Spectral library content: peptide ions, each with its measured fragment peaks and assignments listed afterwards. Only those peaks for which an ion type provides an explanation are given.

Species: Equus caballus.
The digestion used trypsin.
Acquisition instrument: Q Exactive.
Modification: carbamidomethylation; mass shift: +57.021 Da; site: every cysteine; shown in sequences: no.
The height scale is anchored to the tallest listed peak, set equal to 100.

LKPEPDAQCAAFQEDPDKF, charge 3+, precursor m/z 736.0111
<peaks>
> 101.072:23 "Q immonium"
> 120.081:100 "F immonium"
> 133.043:25 "C(cam) immonium"
> 166.086:4 "y1"
> 242.187:20 "b2"
> 284.125:15 "int. PDA"
> 294.182:22 "y2"
> 303.113:9 "int. CAA"
> 341.183:41 "int. PDK"
> 409.209:8 "y3"
> 412.185:20 "int. PDAQ"
> 439.183:7 "int. PEPD"
> 488.251:9 "y4-18"
> 506.262:53 "y4"
> 621.287:9 "y5"
> 638.278:8 "int. PEPDAQ"
> 861.364:12 "y7-17"
> 878.390:8 "y7"
> 879.457:8 "b8"
> 1025.456:17 "y8"
> 1096.491:10 "y9"
</peaks>
Probability correct: 0.99

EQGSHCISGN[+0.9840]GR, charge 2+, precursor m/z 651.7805
<peaks>
> 110.072:38 "H immonium"
> 175.119:15 "y1"
> 232.141:100 "y2"
> 240.098:17 "b2-18"
> 347.166:13 "y3"
> 491.222:35 "y5"
> 521.210:9 "b5-18"
> 604.305:22 "y6"
> 642.775:13 "precursor-18^2"
> 764.338:37 "y7"
</peaks>
Probability correct: 0.99